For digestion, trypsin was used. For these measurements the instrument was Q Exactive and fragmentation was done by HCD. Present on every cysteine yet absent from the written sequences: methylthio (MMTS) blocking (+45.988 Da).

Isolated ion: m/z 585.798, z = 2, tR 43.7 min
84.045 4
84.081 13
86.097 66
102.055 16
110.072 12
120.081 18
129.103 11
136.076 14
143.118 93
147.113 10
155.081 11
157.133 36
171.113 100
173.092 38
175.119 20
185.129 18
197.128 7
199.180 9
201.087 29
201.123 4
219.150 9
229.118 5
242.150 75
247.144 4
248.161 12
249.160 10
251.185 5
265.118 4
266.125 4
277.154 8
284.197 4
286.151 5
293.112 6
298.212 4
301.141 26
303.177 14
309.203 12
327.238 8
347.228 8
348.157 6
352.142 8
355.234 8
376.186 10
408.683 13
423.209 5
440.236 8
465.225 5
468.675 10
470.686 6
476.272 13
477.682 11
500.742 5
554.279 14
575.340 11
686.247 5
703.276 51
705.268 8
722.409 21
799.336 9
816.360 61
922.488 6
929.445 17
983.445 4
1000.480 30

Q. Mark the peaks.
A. y1 (175.119), y2 (303.177), y3 (440.236), y4 (554.279), y5 (703.276), y5 2+ (352.142), y6 (816.360), y6 2+ (408.683), y7 (929.445), y7 2+ (465.225), y8 (1000.480), y8 2+ (500.742), b2 (171.113), b3 (242.150), b4 (355.234), y2-NH3 (286.151), y3-NH3 (423.209), y5-NH3 (686.247), y6-NH3 (799.336), y8-NH3 (983.445), a2 (143.118), a4 (327.238), int AI-CO (157.133), int AI (185.129), int HQ (266.125), int VAI (284.197), int AIL (298.212), imm(Q-NH3) (84.045), imm(L/I) (86.097), imm(H) (110.072)

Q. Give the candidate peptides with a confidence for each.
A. AVAILCNHQR (prob. 0.99)

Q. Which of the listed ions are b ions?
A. b2, b3 and b4.